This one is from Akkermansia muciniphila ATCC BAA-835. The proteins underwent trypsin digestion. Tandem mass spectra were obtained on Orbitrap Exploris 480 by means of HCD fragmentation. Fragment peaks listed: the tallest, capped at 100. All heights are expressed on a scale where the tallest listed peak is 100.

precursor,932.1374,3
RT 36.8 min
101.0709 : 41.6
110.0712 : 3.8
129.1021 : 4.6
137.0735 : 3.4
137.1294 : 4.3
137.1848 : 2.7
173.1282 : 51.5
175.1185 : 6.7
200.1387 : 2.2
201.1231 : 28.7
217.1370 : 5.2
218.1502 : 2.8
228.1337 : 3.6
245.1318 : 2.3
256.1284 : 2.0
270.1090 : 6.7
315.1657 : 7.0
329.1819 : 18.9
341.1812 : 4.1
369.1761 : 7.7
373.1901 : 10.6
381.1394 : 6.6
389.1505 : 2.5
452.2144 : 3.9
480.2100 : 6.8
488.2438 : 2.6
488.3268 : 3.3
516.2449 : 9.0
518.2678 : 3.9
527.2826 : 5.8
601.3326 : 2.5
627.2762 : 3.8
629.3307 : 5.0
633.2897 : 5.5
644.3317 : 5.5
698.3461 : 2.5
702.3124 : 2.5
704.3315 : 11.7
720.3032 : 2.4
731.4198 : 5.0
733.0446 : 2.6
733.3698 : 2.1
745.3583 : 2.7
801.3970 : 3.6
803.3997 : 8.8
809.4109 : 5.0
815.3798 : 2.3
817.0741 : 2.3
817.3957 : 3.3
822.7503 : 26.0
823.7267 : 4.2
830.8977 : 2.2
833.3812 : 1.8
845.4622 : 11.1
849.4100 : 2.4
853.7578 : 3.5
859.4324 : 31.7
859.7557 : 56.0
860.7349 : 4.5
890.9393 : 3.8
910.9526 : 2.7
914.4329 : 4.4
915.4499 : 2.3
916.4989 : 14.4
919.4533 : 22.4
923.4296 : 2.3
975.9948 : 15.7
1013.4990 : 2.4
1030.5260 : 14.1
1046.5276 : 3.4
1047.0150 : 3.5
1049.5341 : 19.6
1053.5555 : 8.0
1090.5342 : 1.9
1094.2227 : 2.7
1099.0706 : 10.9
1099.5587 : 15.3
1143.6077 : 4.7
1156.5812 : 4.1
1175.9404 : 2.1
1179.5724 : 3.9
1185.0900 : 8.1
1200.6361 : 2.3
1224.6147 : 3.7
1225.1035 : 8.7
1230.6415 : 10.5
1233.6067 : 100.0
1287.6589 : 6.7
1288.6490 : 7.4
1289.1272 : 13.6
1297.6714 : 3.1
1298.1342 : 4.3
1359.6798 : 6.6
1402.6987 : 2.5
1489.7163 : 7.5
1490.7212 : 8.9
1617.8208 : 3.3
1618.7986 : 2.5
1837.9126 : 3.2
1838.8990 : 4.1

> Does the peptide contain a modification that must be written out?
No reportable modification.

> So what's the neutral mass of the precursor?
Evaluating 3 × (m/z − 1.00728) gives 2793.390 Da.

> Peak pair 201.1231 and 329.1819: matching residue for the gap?
The distance between the peaks is 128.0588, which fits the residue mass of glutamine (Q), 128.0586.

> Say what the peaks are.
175.1185 y1
488.3268 y4
731.4198 y6
845.4622 y7
916.4989 y8
1053.5555 y9
527.2826 y9²⁺
1200.6361 y10
1287.6589 y11
644.3317 y11²⁺
1402.6987 y12
1489.7163 y13
745.3583 y13²⁺
1617.8208 y14
809.4109 y14²⁺
890.9393 y15²⁺
1837.9126 y16
919.4533 y16²⁺
975.9948 y17²⁺
1049.5341 y18²⁺
1099.0706 y19²⁺
1156.5812 y20²⁺
1185.0900 y21²⁺
1233.6067 y22²⁺
822.7503 y22³⁺
201.1231 b2
329.1819 b3
910.9526 y16-NH3²⁺
1090.5342 y19-NH3²⁺
1224.6147 y22-H2O²⁺
1225.1035 y22-NH3²⁺
1289.1272 y23-NH3²⁺
1288.6490 b12-NH3
1490.7212 b14-NH3
173.1282 a2
200.1387 internal-VQ-CO
228.1337 internal-VQ
270.1090 internal-PGD
369.1761 internal-PGDV
516.2449 internal-PGDVF
629.3307 internal-PGDVFI
101.0709 imm(Q)
110.0712 imm(H)

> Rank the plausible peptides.
#1 TVQPGDVFIGYKSDSFHANGWSLIR, 0.99
Another precursor seems to contribute: MIQMESLVQVADNTGAR, 2+, precursor 931.96. Ions: b2 245.1318, b3 373.1901, y5 518.2678, y7 704.3315, b6 720.3032, y8 803.3997, y10 1030.5260, y11 1143.6077, y12 1230.6415, y13 1359.6798